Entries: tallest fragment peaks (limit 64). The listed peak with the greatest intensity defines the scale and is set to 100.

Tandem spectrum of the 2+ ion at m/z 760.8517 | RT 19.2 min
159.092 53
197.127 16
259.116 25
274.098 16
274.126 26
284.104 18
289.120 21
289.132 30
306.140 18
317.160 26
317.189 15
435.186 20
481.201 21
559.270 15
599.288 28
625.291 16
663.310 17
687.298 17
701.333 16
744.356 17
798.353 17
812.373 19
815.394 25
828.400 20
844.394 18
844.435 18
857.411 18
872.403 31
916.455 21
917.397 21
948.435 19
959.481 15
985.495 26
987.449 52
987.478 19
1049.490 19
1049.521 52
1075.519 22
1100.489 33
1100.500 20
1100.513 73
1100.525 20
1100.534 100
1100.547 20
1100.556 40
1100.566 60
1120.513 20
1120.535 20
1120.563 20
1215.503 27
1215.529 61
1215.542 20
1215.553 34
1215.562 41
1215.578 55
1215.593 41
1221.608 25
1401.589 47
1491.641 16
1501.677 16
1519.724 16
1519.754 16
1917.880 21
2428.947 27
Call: DPSTATREEIDWT
Match confidence: confident
Chemical formula: C64H97N17O26
Theoretical neutral mass: 1519.6791 Da
Error: +6.4 ppm
Bonds covered: 9 of 12
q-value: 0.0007
Organism: Homo sapiens
Precursor neutral mass: 1519.689 Da
Residues the ladder does not order: D1-S3, R7-E8
Ions assigned: 159.092 Imm-W, 306.140 y2, 599.288 b11-18^2, 663.310 y5, 701.333 b12^2, 948.435 y7, 987.449 b9, 1049.490 y8, 1100.525 b10, 1120.535 y9, 1215.553 b11, 1221.608 y10, 1401.589 b12

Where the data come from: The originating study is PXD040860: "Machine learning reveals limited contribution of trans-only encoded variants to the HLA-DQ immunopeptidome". Source organism: Homo sapiens. HLA-DQ-bound peptides were purified with an HLA-DQ-specific antibody from 16 HLA-homozygous B lymphoblastoid cell lines covering 14 frequent HLA-DQ molecules. The data were used to train and evaluate a peptide presentation predictor and to test whether trans-only HLA-DQ alpha/beta variants contribute to the HLA-DQ immunopeptidome. Each cell line's eluate was fractionated by reversed-phase HPLC, and each fraction was run separately. Recorded for this sample: run type: fraction series; strain: IHW09031; material: HLA-homozygous B lymphoblastoid cells; medium: RPMI with 15% fetal bovine serum and sodium pyruvate; extract: HLA-DQ-bound peptides (SPVL3 antibody affinity eluate); fraction: RP-HPLC fraction 20. Which protease was used? None; the peptides were measured undigested. Instrument: TripleTOF 5600.